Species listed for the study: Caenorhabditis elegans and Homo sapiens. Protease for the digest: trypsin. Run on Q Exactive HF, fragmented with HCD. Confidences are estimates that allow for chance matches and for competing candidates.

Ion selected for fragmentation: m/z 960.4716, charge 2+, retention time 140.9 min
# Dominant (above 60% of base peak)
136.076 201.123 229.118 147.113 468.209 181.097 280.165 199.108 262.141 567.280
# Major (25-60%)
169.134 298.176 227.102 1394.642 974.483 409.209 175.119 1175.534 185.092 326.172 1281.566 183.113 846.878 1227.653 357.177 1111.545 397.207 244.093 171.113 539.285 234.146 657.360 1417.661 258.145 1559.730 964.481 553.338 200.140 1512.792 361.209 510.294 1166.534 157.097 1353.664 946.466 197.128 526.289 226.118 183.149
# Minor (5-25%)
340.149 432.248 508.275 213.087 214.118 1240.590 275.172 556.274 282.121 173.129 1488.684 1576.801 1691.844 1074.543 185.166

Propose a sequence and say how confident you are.
(-17.03)-QLDQVLEHGGDIEAAVDK (99%)

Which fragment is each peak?
147.11 y1, 197.13 a2, 262.14 y2, 340.15 b3, 357.18 internal LDQ, 361.21 y3, 432.25 y4, 468.21 b4, 539.29 a5, 556.27 y11²⁺, 567.28 b5, 946.47 b8, 974.48 y10, 1111.55 y11, 1175.53 b11, 1240.59 y12, 1353.66 y13, 1417.66 b13, 1488.68 b14, 1559.73 b15

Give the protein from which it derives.
Saposin B-type domain-containing protein (spp-15, Q9BIC4, Caenorhabditis elegans), residues 43 to 60.

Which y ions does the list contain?
y1, y2, y3, y4, y10, y11, y12 and y13.

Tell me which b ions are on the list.
b3, b4, b5, b8, b11, b13, b14 and b15.